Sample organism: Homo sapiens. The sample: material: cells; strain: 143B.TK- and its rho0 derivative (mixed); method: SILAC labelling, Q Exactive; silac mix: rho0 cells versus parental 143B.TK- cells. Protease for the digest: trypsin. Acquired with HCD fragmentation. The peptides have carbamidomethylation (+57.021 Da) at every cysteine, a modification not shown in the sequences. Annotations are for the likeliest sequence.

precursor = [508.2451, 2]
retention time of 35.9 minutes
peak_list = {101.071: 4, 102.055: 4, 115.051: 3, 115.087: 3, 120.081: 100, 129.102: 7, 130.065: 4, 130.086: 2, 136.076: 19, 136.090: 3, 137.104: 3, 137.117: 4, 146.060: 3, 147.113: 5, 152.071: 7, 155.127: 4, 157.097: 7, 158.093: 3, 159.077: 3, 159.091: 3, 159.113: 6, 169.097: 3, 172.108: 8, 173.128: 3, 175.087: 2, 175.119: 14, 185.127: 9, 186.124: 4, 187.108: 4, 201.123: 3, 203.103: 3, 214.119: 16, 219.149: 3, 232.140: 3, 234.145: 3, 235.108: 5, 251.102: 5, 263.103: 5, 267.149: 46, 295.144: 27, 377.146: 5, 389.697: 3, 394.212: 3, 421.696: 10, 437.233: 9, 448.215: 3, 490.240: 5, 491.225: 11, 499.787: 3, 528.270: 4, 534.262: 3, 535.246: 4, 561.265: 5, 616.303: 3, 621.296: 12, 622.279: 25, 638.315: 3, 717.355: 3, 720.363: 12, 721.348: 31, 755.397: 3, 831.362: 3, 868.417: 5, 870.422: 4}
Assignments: 175.119 y1, 232.140 y2, 448.215 y4, 535.246 y5, 622.279 y6, 721.348 y7, 868.417 y8, 295.144 b2, 394.212 b3, 158.093 y1-NH3, 267.149 a2, 159.113 internal VS-CO, 169.097 internal VS-H2O, 187.108 internal VS, 120.081 Imm-F
Best hit: FFVSSSQ[Deamidated]GR (very high, 99%)
Modifications: deamidation on Q7; Intensity explained: 52%; Bonds covered: 7 of 8; Order not shown by the fragments: S6-Q7